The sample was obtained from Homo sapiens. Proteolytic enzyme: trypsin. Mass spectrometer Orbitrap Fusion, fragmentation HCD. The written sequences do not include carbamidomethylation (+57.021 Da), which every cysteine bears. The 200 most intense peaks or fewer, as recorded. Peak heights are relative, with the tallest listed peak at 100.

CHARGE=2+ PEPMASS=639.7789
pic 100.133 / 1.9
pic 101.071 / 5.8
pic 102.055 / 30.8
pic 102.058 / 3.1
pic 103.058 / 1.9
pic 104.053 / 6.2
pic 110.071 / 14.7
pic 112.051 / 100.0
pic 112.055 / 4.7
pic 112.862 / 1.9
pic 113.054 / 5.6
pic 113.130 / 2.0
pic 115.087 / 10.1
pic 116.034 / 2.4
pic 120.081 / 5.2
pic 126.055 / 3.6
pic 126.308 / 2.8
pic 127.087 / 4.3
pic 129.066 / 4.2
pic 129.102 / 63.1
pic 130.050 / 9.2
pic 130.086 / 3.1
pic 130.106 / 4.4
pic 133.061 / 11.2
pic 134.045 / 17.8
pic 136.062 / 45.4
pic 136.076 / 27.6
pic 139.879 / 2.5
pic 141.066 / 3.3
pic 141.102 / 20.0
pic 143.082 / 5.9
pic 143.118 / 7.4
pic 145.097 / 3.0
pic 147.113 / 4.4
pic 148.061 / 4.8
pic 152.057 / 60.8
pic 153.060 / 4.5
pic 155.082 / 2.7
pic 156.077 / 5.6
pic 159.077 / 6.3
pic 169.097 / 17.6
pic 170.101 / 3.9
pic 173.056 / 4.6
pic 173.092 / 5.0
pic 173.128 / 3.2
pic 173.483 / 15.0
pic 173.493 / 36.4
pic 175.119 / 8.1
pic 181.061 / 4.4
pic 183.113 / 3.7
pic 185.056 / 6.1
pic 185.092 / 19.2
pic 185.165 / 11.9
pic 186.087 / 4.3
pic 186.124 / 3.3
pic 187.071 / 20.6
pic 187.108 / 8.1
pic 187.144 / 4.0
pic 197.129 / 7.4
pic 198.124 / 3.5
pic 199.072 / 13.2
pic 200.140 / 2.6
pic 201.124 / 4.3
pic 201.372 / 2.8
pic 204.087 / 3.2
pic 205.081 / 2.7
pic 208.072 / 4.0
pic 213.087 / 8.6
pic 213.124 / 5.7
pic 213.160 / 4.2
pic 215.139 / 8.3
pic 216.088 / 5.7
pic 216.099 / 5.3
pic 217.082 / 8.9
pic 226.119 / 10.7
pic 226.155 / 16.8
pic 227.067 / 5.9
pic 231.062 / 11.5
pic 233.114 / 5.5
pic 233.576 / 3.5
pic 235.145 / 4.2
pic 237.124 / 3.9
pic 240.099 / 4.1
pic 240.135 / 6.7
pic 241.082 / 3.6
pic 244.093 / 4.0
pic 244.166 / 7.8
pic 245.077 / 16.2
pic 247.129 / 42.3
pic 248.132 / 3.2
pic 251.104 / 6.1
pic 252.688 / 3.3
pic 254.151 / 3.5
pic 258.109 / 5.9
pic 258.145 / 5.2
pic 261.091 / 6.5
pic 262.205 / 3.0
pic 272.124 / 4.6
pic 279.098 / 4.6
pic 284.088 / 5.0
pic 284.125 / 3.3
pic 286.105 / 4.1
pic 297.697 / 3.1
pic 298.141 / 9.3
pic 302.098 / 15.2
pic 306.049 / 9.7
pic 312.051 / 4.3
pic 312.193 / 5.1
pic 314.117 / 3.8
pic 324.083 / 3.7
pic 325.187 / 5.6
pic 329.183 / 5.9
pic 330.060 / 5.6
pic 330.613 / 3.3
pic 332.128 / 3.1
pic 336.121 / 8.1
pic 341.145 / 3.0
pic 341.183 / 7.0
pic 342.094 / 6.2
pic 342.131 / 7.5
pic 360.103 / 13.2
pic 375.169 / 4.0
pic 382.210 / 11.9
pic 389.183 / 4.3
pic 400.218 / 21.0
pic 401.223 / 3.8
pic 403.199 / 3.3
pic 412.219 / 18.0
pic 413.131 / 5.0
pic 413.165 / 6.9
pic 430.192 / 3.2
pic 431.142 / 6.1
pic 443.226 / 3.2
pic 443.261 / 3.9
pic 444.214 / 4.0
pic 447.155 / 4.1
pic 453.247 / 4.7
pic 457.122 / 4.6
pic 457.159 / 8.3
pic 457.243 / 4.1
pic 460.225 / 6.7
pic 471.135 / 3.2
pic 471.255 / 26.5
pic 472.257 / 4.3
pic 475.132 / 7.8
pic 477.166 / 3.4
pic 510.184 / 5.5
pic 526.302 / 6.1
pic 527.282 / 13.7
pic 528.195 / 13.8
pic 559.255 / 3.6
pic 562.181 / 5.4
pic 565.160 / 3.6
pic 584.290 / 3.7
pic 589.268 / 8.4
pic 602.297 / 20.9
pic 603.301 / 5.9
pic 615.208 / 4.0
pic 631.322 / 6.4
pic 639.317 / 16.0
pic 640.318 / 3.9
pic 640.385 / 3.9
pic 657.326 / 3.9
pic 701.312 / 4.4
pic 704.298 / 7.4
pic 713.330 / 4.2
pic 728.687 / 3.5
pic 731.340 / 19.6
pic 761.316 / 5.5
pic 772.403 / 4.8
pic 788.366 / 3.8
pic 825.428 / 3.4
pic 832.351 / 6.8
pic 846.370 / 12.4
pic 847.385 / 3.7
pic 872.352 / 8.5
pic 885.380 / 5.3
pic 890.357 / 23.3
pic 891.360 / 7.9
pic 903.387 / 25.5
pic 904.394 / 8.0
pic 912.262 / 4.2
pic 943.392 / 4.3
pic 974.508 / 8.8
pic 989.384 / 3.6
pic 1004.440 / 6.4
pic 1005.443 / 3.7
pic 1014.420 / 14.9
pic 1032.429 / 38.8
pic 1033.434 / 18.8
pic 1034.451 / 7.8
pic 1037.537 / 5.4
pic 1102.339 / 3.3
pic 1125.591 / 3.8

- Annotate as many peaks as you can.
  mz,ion
102.055,immonium E
103.058,immonium E 13C
104.053,immonium M
115.087,a2
116.034,y1-H2O
134.045,y1
143.082,b2
247.129,y2
248.132,y2 13C
254.151,b3-NH3
284.088,int. EDG-H2O
302.098,int. EDG
314.117,int. EAM-H2O
329.183,int. AKE
332.128,int. EAM
382.210,b4-H2O
400.218,b4
401.223,b4 13C
431.142,int. EDGE
443.261,a5
447.155,int. AMED
453.247,b5-H2O
460.225,int. KEAM
471.255,b5
472.257,b5 13C
584.290,b6-H2O
602.297,b6
603.301,b6 13C
713.330,b7-H2O
731.340,b7
846.370,b8
885.380,b9-H2O
903.387,b9
904.394,b9 13C
1004.440,a10
1005.443,a10 13C
1014.420,b10-H2O
1032.429,b10
1033.434,b10 13C

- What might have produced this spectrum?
  AAKEAMEDGEID, probability 0.99

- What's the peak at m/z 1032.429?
  m/z 1032.429 = b10; the first 10 residues (AAKEAMEDGE), charge 1+.

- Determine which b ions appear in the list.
  b2, b4, b5, b6, b7, b8, b9 and b10.